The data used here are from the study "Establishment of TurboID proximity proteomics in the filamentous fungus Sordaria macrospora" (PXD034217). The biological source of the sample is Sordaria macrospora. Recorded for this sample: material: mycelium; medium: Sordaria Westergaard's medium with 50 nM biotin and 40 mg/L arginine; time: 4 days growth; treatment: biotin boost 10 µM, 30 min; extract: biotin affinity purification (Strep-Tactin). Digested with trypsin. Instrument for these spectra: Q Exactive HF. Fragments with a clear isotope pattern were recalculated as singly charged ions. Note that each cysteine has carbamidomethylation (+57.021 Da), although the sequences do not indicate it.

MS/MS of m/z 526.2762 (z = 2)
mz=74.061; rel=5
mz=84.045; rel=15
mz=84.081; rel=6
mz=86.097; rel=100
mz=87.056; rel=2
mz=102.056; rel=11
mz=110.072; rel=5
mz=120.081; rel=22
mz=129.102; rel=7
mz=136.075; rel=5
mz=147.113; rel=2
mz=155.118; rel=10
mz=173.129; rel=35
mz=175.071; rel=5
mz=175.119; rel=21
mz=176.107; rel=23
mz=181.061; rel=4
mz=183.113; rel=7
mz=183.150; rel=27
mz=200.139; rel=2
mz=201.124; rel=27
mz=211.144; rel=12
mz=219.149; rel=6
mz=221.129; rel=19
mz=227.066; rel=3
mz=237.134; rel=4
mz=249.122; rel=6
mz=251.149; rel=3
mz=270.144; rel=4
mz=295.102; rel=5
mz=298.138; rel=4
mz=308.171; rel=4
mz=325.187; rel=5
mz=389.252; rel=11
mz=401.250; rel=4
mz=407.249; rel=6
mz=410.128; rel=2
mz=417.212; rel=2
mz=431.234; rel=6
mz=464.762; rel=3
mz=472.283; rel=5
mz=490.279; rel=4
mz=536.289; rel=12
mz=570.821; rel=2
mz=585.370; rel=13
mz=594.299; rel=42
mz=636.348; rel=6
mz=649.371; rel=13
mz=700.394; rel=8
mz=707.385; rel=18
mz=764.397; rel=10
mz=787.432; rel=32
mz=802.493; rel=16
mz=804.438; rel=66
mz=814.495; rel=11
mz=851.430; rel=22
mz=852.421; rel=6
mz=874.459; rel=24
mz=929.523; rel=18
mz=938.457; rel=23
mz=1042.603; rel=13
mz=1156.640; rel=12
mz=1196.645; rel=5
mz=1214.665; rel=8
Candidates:
#1 LSSDLM(ox)TLR (0.99)
Elemental formula: C43H78N12O16S; Calculated monoisotopic mass: 1050.5379 Da; Explained intensity: 44%; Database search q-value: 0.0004; Protein: Linoleate diol synthase (SMACR_09193, A0A8S9A3N1); Protein's organism: Sordaria macrospora; Neutral mass: 1050.538 Da; Order taken from the database: T7-L8
What each peak is:
- 175.12: y1
- 389.25: y3
- 536.29: y4
- 649.37: y5
- 325.19: y5^2
- 764.40: y6
- 851.43: y7
- 938.46: y8
- 201.12: b2
- 585.37: y5-CH4SO
- 787.43: y7-CH4SO
- 417.21: y7-H2O^2
- 874.46: y8-CH4SO
- 183.11: b2-H2O
- 270.14: b3-H2O
- 173.13: a2
- 74.06: immonium T
- 86.10: immonium L/I